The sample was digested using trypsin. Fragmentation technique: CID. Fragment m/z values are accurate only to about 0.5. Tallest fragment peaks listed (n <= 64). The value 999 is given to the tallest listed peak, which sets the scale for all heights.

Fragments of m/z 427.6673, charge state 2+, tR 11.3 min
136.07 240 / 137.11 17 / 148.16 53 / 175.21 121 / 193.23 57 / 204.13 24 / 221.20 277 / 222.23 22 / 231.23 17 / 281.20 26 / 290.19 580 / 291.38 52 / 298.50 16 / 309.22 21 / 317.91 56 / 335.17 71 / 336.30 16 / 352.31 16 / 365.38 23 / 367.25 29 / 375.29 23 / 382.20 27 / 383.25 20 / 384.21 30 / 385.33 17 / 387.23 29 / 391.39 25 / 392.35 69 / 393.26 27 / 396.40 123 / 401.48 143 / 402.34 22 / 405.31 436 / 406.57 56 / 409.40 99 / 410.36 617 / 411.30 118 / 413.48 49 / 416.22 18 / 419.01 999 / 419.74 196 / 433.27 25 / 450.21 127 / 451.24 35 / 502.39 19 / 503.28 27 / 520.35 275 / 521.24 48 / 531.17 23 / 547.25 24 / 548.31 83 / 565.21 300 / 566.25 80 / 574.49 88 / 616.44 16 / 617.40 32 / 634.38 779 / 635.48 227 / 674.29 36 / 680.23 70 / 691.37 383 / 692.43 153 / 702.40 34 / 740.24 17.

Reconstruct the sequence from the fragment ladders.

The uncharged mass of the precursor at m/z 427.6673 (2+) is 853.320 Da.

From a start of water plus a proton (19.018), the y ions read from the C-terminal end:
y1 175.21: +156.19 = R
y2 290.19: +114.98 = D
y3 405.31: +115.12 = D
y4 520.35: +115.04 = D
y5 634.38: +114.03 = N
y6 691.37: +56.99 = G
Last y ion to whole peptide (MH+): 162.96 = Y

b ladder from the N-terminus, baseline proton = 1.007:
b2 221.20: +220.19 = a gap that could be G + Y
b3 335.17: +113.97 = N
b4 450.21: +115.04 = D
b5 565.21: +115.00 = D
b6 680.23: +115.02 = D
Difference between MH+ less water and the last b ion: 156.09 = R

The spectrum is assigned to YGNDDDR, calculated mass 853.320 Da.

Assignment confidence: secure, 99%
Annotation: y1 (175.21); y2 (290.19); y3 (405.31); y4 (520.35); y5 (634.38); y6 (691.37); b2 (221.20); b3 (335.17); b4 (450.21); b5 (565.21); b6 (680.23); y3-H2O (387.23); y4-NH3 (503.28); y6-NH3 (674.29); b4-NH3 (433.27); b5-H2O (547.25); b5-NH3 (548.31); a2 (193.23); parent-H2O^2 (419.01); b4 iso1 (451.24); y4 iso1 (521.24); b5 iso1 (566.25); y5 iso1 (635.48); y6 iso1 (692.43)